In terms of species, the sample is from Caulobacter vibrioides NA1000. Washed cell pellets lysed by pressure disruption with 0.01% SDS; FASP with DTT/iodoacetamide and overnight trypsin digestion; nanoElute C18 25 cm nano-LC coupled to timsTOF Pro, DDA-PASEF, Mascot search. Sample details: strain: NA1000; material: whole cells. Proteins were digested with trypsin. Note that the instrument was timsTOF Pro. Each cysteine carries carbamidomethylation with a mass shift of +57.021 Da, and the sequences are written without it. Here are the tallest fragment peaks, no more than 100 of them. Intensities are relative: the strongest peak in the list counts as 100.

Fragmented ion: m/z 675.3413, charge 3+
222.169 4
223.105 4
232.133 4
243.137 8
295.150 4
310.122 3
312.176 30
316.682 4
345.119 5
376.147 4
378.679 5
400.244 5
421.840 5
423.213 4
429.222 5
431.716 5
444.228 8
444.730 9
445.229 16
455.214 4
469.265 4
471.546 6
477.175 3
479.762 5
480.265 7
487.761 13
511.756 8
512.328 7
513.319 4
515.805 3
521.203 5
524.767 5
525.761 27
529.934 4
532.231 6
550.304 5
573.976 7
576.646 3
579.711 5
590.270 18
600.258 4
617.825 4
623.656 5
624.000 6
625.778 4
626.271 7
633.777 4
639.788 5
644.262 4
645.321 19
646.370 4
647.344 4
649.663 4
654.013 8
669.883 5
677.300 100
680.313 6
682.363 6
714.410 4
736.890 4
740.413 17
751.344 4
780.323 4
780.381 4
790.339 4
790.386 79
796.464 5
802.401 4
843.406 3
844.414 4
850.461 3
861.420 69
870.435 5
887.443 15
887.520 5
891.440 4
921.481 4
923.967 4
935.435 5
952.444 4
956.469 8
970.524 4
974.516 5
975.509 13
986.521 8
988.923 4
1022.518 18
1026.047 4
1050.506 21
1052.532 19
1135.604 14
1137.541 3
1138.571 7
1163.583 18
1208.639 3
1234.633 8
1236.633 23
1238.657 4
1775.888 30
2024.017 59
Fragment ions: y2 +HR (312.176) | y4 +YD (590.270) | y5 +S (677.300) | y6 +L (790.386) | y7 +A (861.420) | y8 +L (974.516) | y8++ (487.761) | y14++ (891.440) | b2 +IE (243.137) | b4 +IR (512.328) | b6 +PM (740.413) | b7 +M[Oxidation] (887.443) | b7++ (444.228) | b8 +Y (1050.506) | b8++ (525.761) | b9 +L (1163.583) | b10 +A (1234.633) | b10++ (617.825) | y2-NH3 (295.150) | y7-H2O (843.406) | b7-NH3 (870.435) | b8-CH4SO (986.521) | a8 (1022.518) | a9 (1135.604) | p-CH4SO+++ (654.013) | p (2024.017) | b7++ iso1 (444.730)
Sequences that fit:
1. IEIRPMM[Oxidation]YLALSYDHR	probable
Theoretical neutral mass: 2023.0019 Da; Explained intensity: 58%; Bonds covered: 10 of 15; Protein: Dihydrolipoyllysine-residue succinyltransferase component of 2-oxoglutarate dehydrogenase complex (sucB, A0A0H3C529); Position in protein: 359-374; Organism: Caulobacter vibrioides; Measured neutral mass: 2023.002 Da